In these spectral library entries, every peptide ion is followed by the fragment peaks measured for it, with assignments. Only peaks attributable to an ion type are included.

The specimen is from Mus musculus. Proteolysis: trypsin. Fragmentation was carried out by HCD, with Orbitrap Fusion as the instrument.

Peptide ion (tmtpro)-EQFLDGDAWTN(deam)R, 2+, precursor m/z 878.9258
101.0714	10	imm(Q)
158.0926	7	y(1)-NH3+
159.0923	14	imm(W)
175.1194	51	y(1)+
305.2160	24	cleaved tag
434.2594	26	b(1)+
562.3191	13	b(2)+
577.2786	12	y(4)+
648.3122	100	y(5)+
709.3912	20	b(3)+
820.3612	98	y(7)+
937.5016	32	b(5)+
1109.5497	34	b(7)+
1180.5813	18	b(8)+
1323.5973	14	y(11)+
Confidence: almost certain